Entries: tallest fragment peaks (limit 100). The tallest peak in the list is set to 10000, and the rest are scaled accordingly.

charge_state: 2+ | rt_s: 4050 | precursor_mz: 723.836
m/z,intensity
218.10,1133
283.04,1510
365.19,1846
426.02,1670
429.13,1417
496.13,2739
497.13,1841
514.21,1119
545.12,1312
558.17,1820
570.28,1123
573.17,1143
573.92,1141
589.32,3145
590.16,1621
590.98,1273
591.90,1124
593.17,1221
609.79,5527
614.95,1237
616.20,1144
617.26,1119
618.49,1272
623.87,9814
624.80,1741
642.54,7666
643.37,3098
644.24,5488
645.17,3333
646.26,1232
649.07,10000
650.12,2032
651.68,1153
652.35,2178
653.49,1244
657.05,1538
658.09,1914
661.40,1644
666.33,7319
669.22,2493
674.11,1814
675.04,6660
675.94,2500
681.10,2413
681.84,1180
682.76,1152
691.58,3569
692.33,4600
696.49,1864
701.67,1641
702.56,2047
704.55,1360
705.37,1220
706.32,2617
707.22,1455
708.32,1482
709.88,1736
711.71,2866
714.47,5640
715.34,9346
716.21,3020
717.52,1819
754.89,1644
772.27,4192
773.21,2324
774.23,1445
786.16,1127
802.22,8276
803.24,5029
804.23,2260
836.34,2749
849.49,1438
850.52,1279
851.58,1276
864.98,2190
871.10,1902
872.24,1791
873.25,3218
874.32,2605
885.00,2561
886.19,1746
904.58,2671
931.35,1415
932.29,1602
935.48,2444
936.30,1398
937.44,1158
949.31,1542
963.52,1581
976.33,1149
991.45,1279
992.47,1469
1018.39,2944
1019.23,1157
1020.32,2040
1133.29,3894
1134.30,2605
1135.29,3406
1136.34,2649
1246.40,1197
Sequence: VTIDM[+15.9949]VEM[+15.9949]MFAK
Probability correct: 0.50
Other candidates: VTIDM[+15.9949]VEMM[+15.9949]FAK 0.45
The fragments leave the site open.
Fragment ions (best match):
- y2, 218.10
- y3, 365.19
- b4, 429.13
- y4, 496.13
- b5-18, 558.17
- y10^2, 623.87
- b6, 675.04
- b6 13C, 675.94
- precursor-18^2, 714.47
- y6, 772.27
- y6 13C, 773.21
- y8, 1018.39
- y8 13C, 1019.23
- y9, 1133.29
- y9 13C, 1134.30
- y10, 1246.40

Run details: Cleaved with trypsin. Tandem mass spectra were obtained by CID. Fragment masses are of low resolution, good to about 0.5 m/z.